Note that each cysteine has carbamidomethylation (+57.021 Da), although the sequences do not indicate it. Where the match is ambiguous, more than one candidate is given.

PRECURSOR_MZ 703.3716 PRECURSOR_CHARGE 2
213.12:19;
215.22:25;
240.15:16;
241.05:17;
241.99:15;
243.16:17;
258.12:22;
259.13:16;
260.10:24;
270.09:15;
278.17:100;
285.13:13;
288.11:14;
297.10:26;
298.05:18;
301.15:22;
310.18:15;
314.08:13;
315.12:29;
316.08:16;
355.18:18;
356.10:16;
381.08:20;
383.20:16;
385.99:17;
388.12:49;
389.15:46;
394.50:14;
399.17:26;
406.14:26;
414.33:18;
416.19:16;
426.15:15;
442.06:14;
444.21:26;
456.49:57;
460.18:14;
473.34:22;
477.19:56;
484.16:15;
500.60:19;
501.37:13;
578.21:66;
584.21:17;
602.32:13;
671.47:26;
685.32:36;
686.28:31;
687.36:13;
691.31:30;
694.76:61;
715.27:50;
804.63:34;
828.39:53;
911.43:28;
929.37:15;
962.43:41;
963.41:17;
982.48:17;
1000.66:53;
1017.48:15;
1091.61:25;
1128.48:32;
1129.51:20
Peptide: KGEEGTLLTAQMK
Conf.: firm, 99%
Alternative assignments: none
Mods: none | Precursor error: +0.3 ppm | Backbone bonds with an ion: 8 of 12 | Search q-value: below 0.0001 | Neutral mass: 1404.729 Da
Peak identities: 260.10 (y2-H2O) | 278.17 (y2) | 297.10 (b3-H2O) | 315.12 (b3) | 388.12 (y3-H2O) | 406.14 (y3) | 416.19 (a4) | 426.15 (b4-H2O) | 444.21 (b4) | 460.18 (y4-NH3) | 477.19 (y4) | 484.16 (b5-NH3) | 578.21 (y5) | 584.21 (b6-H2O) | 602.32 (b6) | 691.31 (y6) | 715.27 (b7) | 828.39 (b8) | 911.43 (b9-H2O) | 929.37 (b9) | 962.43 (y9) | 963.41 (y9 iso1) | 982.48 (b10-H2O) | 1091.61 (y10) | 1128.48 (b11) | 1129.51 (b11 iso1)

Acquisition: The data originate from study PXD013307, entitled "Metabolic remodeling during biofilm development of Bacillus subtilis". This sample is of Bacillus subtilis subsp. subtilis NCIB 3610 = ATCC 6051 = DSM 10 origin. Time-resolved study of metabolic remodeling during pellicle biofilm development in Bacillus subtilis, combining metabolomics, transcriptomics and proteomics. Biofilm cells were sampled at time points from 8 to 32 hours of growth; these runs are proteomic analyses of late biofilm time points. Sample conditions: strain: NCIB 3610; material: pellicle biofilm cells; time: 28 h. Proteolysis was carried out with trypsin. How were the ions fragmented? By HCD. Low-resolution MS/MS; allow 0.5 m/z on fragment masses.